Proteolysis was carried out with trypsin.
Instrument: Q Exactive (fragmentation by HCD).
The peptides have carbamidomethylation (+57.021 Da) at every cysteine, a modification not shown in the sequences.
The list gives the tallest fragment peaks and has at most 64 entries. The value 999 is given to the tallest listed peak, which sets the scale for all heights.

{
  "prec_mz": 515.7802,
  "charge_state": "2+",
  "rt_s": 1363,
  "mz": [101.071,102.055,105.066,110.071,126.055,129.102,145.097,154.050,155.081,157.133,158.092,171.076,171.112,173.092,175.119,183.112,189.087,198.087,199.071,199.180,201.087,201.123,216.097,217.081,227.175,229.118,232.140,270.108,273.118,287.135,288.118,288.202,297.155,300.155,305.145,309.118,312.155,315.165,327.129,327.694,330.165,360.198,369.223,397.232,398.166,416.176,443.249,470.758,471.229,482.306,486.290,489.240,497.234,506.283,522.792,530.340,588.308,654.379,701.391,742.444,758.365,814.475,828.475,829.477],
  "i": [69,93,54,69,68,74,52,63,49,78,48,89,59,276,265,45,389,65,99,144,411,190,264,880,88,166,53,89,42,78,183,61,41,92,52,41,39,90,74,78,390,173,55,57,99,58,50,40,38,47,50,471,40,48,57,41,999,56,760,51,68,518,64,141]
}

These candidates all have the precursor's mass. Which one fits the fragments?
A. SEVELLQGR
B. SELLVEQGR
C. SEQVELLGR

Answer: B (SELLVEQGR). The b and y ions that match come to 5 for A, 10 for B and 4 for C.

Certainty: secure, 99%
Peak assignments:
101.071 immonium Q
102.055 immonium E
158.092 y1-NH3+
175.119 y1+
189.087 a2+
199.071 b2-H2O+
199.180 int LL-CO
201.123 int VE-CO
217.081 b2+
227.175 int LL
229.118 int VE
232.140 y2+
312.155 b3-H2O+
330.165 b3+
360.198 y3+
443.249 b4+
471.229 y4-H2O+
489.240 y4+
588.308 y5+
701.391 y6+
814.475 y7+